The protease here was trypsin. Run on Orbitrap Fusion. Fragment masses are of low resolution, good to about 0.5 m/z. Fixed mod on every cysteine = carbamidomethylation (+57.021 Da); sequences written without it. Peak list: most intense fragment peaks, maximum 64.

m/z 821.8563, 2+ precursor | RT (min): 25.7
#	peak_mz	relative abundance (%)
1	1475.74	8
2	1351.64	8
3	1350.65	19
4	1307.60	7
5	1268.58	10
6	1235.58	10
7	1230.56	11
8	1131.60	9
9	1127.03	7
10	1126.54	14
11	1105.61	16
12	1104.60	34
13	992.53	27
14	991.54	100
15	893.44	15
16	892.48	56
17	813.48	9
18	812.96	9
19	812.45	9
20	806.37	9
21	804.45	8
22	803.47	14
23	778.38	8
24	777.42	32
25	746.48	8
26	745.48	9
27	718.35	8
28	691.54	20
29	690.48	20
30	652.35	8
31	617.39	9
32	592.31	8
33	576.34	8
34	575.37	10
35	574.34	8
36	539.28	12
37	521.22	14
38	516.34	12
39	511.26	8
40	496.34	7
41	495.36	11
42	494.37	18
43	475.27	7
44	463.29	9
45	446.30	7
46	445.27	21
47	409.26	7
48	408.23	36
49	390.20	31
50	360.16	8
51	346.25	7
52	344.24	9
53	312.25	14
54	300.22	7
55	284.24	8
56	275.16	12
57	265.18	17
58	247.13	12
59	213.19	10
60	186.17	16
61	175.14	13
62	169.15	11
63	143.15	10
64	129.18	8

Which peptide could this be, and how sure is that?
EYDMIVDCTGFHR (almost certain, 99%)

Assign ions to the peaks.
- 175.14: y1
- 265.18: a2
- 275.16: b2-H2O
- 312.25: y2
- 390.20: b3-H2O
- 408.23: b3
- 409.26: b3 M+1
- 511.26: a4
- 516.34: y4
- 521.22: b4-H2O
- 539.28: b4
- 617.39: y5
- 652.35: b5
- 777.42: y6
- 778.38: y6 M+1
- 812.96: prec-H2O 2+
- 892.48: y7
- 893.44: y7 M+1
- 991.54: y8
- 992.53: y8 M+1
- 1104.60: y9
- 1105.61: y9 M+1
- 1235.58: y10
- 1350.65: y11
- 1351.64: y11 M+1